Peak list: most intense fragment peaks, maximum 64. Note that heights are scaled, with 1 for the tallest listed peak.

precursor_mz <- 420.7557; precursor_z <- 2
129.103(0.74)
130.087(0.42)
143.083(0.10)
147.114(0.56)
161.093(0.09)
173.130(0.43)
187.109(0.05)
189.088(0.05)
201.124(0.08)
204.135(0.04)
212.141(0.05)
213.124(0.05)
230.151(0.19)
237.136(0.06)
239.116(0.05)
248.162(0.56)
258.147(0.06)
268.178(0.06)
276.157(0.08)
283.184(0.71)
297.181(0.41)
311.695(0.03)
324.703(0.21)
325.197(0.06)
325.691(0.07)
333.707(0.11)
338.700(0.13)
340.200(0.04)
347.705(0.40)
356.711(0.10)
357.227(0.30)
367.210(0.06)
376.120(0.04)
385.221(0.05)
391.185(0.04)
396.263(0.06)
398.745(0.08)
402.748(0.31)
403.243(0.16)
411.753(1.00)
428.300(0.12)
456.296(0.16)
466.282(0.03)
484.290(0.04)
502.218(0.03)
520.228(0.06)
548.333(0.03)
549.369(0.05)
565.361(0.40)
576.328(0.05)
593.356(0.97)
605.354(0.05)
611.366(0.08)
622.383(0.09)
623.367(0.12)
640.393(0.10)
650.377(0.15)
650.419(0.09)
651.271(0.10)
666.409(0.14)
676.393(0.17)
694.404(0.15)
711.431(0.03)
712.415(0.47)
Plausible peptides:
1. SLRVHTK - 0.99
Mods: none
Calculated mass: 839.4977 Da
Error: -1.1 ppm
Matched intensity: 68%
Cleavages seen: 5 of 6
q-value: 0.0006
Source protein: 60S ribosomal protein L3 (LOC113506956, A0A7E5WYP5)
Location: 350-356
Residues whose order the peaks leave open: S1-L2
Peak identities:
129.103  y1-H2O
130.087  y1-NH3
147.114  y1
173.130  a2
201.124  b2
230.151  y2-H2O
237.136  int VH
239.116  int HT
248.162  y2
297.181  b5++
311.695  y5-H2O++
338.700  b6-H2O++
340.200  b3-NH3
347.705  b6++
357.227  b3
367.210  y3-H2O
385.221  y3
411.753  precursor-H2O++
428.300  a4
456.296  b4
466.282  y4-H2O
484.290  y4
565.361  a5
576.328  b5-NH3
593.356  b5
622.383  y5-H2O
623.367  y5-NH3
640.393  y5
666.409  a6
676.393  b6-H2O
694.404  b6

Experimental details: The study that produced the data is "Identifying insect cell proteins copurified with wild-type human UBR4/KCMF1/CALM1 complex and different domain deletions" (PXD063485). Species: Trichoplusia ni. Digestion was done with trypsin. The spectra come from Orbitrap Exploris 480, and fragmentation was by HCD.